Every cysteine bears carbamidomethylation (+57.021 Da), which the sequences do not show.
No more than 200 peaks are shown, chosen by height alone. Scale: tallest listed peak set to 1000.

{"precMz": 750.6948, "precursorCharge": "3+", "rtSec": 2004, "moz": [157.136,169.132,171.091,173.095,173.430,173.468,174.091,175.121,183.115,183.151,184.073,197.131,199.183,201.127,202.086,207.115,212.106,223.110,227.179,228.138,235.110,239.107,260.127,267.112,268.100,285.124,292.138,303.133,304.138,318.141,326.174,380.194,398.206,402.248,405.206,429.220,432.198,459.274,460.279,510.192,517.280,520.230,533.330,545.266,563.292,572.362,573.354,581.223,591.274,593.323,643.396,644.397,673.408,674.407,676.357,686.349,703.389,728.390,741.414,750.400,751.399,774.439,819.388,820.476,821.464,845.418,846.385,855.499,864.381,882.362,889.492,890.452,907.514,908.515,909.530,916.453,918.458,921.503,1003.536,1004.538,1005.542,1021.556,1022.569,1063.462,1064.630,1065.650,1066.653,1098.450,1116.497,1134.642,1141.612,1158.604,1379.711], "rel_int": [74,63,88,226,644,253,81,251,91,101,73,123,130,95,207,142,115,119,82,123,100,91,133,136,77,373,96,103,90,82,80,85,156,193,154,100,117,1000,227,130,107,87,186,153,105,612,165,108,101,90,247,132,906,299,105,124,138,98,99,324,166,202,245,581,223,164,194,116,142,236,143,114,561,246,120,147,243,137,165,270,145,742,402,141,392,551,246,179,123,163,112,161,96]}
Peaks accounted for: 173.095: b2; 175.121: y1; 228.138: int LGG; 260.127: b3; 402.248: y4; 459.274: y5; 460.279: y5 M+1; 572.362: y6; 673.408: y7; 674.407: y7 M+1; 676.357: y13-NH3++; 820.476: y8; 882.362: b8; 889.492: y9-H2O; 907.514: y9; 908.515: y9 M+1; 1003.536: y10-H2O; 1004.538: y10-NH3; 1005.542: y10-NH3 M+1; 1021.556: y10; 1098.450: b10-H2O; 1134.642: y11
Peptide call: TASYNDTEYALNSFTLGGGIR
Reliability: 99%
Chemical formula: C98H148N26O35
Mass error: +1.1 ppm
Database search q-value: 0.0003
From protein: Outer membrane protein transport protein, Ompp1/FadL/TodX family (HMPREF0397_0080, D5RA45)
Protein positions: 411-431
Protein's organism: Fusobacterium nucleatum
Measured neutral mass: 2249.063 Da

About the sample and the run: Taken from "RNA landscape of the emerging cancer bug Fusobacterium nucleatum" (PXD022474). The sample comes from Fusobacterium nucleatum subsp. nucleatum ATCC 23726. Conditions of this sample: strain: ATCC 23726. Cleaved with trypsin. Note that the data were acquired on Orbitrap Fusion with HCD fragmentation.